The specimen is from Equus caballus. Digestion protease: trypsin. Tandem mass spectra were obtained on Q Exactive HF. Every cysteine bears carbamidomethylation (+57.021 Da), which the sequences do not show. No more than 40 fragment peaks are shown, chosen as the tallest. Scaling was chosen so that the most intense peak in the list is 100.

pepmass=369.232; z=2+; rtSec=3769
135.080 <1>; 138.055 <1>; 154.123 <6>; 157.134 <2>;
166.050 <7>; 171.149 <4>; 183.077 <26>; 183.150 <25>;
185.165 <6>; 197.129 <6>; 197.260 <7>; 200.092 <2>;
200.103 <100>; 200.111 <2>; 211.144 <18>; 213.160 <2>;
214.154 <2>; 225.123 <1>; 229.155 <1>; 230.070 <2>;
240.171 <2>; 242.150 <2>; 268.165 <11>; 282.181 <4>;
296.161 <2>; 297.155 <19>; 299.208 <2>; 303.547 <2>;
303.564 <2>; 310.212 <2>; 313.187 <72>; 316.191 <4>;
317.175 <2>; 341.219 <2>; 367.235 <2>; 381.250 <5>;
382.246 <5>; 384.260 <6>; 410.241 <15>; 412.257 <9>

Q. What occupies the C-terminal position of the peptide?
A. Proline [P].

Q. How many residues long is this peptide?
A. Length: 7 residues.

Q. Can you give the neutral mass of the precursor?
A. Evaluating 2 × (m/z − 1.00728) gives 736.449 Da.

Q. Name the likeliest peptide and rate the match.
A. AQLVPLP
Reliability: highly likely

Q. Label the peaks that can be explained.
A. b2-NH3 (183.077), LV-CO internal (185.165), VP internal (197.129), b2 (200.103), y2-H2O (211.144), LV internal (213.160), QL-CO internal (214.154), y2 (229.155), QL internal (242.150), b3-NH3 (296.161), LVP internal (310.212), b3 (313.187), QLV internal (341.219), a4 (384.260), b4 (412.257)

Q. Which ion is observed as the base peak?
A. mz=200.103; ion=b2; description=the first 2 residues (AQ), charge 1+

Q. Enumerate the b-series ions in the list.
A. b2, b3 and b4.

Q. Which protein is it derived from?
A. Alpha-2-HS-glycoprotein (AHSG, A0A5F5Q0V8), residues 187 to 193.

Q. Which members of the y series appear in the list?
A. y2.